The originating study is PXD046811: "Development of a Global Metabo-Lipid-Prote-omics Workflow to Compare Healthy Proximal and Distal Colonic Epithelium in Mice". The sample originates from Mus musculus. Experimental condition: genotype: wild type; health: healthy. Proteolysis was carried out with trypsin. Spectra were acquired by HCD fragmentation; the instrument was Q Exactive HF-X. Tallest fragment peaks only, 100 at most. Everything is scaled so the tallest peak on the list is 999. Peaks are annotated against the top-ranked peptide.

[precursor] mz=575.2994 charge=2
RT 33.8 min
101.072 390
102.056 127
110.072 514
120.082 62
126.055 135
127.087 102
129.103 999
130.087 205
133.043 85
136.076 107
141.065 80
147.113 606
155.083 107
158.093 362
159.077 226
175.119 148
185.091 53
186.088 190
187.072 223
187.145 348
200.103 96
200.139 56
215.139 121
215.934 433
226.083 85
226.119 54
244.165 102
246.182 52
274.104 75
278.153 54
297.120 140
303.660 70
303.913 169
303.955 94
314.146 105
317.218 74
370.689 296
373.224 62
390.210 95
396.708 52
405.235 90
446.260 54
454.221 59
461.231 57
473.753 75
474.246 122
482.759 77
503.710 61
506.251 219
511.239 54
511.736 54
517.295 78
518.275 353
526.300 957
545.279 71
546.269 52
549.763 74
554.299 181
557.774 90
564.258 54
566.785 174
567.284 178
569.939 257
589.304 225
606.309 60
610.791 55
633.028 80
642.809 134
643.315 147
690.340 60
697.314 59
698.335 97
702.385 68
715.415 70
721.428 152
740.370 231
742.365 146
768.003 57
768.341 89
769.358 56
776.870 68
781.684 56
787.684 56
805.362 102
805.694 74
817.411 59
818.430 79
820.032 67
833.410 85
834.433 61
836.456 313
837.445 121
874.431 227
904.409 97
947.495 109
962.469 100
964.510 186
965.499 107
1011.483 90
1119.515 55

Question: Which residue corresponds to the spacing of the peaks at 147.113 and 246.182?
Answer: Taking the difference yields 99.069, in agreement with valine (V), residue mass 99.068.

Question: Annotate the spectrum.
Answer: 129.10 y1-H2O+; 147.11 y1+; 101.07 immonium Q; 158.09 a2+; 518.28 y9++; 836.46 y7+; 130.09 y1-NH3+; 186.09 b2+; 964.51 y8+; 567.28 parent-NH3++ isotope; 566.79 parent-NH3++; 721.43 y6+; 297.12 b3-NH3+; 102.06 immonium E; 474.25 y8-NH3++; 314.15 b3+; 904.41 b8+; 482.76 y8++; 473.75 y8-H2O++; 317.22 y3+; 120.08 immonium F; 446.26 y4+; 246.18 y2+

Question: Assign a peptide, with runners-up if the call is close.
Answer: NAQDFKEAVK - very high, 99%